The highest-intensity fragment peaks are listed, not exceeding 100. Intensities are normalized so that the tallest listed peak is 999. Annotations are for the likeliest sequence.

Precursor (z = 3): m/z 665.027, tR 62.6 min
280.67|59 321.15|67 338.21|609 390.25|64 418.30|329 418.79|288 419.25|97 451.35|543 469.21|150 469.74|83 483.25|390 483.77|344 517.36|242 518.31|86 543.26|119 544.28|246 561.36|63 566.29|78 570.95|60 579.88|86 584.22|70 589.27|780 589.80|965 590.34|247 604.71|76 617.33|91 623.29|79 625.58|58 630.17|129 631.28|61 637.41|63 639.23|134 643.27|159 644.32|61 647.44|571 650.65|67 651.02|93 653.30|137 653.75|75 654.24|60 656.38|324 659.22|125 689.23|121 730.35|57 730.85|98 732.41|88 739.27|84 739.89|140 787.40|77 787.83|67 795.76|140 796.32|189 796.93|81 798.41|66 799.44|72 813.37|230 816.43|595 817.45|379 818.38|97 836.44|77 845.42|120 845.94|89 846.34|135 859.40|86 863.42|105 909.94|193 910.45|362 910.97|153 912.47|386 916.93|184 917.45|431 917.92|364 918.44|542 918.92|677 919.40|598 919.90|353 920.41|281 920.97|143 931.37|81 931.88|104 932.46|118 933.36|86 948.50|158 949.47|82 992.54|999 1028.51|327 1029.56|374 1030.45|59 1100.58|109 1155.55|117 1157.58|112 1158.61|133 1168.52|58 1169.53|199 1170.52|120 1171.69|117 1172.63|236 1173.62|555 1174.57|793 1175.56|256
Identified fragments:
- 617.33: y5
- 816.43: y7 +QA
- 931.37: y8 +D
- 1028.51: y9 +P
- 1157.58: y10 +E
- 280.67: b2^2 +[TMTpro]-VR
- 418.79: b4^2 +FE
- 483.25: b5^2 +E
- 589.80: b7^2 +PD
- 653.30: b8^2 +Q
- 739.27: b10^2 +AT
- 796.32: b11^2 +L
- 845.42: b12^2 +V
- 910.45: b13^2 +E
- 798.41: y7-H2O
- 799.44: y7-NH3
- 543.26: b2-NH3
- 948.50: b5-NH3
- 730.35: b10-H2O^2
- 659.22: prec-H2O^3
- 817.45: y7 13C
- 949.47: b5-NH3 13C
Possible peptides:
* [TMTpro]-VRFEEPDQATLVER, probability 99%
Mods: a TMTpro tag on the N-terminus
Formula: C81[13C]7H142N22[15N]2O28
Calculated mass: 1992.0601 Da
Matched intensity: 23%
Source protein: Uncharacterized protein (KY5_1143c, A0A291Q353)
Location: 1324-1337
Organism: Streptomyces formicae
Neutral mass: 1992.059 Da
Stretches of unproven order: V1-R2, F3-E4

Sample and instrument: The sample was obtained from Streptomyces formicae. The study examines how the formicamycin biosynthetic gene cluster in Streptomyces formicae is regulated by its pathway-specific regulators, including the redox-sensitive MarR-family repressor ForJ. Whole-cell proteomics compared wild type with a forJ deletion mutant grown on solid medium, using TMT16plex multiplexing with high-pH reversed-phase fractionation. The sample: material: whole-cell biomass; medium: SFM agar; time: 5 days growth. The protease here was trypsin. These are CID spectra acquired on Orbitrap Eclipse. Expect fragment mass errors of up to 0.5 m/z.